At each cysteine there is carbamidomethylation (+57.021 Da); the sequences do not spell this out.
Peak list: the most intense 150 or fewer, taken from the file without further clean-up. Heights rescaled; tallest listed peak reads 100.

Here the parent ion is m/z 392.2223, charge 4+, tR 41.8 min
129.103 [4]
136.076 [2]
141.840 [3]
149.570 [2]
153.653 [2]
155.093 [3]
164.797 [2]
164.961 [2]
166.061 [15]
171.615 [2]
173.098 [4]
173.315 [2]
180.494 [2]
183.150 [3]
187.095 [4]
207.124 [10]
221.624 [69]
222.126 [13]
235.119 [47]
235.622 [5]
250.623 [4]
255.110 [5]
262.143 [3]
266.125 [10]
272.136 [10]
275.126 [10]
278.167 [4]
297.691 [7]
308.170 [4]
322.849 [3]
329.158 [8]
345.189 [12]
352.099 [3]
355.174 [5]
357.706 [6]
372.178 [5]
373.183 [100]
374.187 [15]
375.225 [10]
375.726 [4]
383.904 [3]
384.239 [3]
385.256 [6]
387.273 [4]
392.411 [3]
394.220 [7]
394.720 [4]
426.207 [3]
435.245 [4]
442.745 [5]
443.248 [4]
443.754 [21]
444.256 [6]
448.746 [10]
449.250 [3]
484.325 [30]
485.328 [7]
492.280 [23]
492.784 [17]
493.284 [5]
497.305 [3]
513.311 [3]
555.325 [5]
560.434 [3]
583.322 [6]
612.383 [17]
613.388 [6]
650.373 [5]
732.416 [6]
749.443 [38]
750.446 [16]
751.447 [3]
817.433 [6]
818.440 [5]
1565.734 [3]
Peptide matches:
#1 DRTPLPHHQPLRV (confidence 0.99)
PTMs: none
Calculated mass: 1564.8586 Da
Error: +0.9 ppm
Explained intensity: 65%
Observed mass: 1564.860 Da
Order taken from the database: D1-R2, P4-L5, L11-V13
Fragment matches:
- b3, 373.18
- internal PH, 235.12
- y6, 749.44
- y4, 484.33
- y8++, 492.28
- y7++, 443.75
- y5, 612.38
- y8++ isotope, 492.78
- y6 isotope, 750.45
- b3 isotope, 374.19
- a3, 345.19
- internal PH-CO, 207.12
- b2, 272.14
- internal HH, 275.13
- internal HQ, 266.13
- y6++, 375.23
- y4 isotope, 485.33
- b5, 583.32
- y5 isotope, 613.39
- b7, 817.43
- y7++ isotope, 444.26
- y6-NH3, 732.42
- internal PHH, 372.18
- y8++ 2nd isotope, 493.28
- a5, 555.33
- b3-H2O, 355.17
- b2-NH3, 255.11
- b7 isotope, 818.44
- y6++ isotope, 375.73
- b3++, 187.10
- y7-NH3++, 435.25
- y3, 387.27
- y6 2nd isotope, 751.45

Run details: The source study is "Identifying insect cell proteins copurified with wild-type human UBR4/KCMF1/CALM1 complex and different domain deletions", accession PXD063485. The biological source of the sample is Trichoplusia ni. Sample details: strain: High Five cells; material: purified recombinant human UBR4/KCMF1/CALM1 complex with copurified insect proteins; extract: HisTrap affinity and size-exclusion purification. Digestion enzyme: Asp-N. Instrument and fragmentation method: Orbitrap Exploris 480, HCD.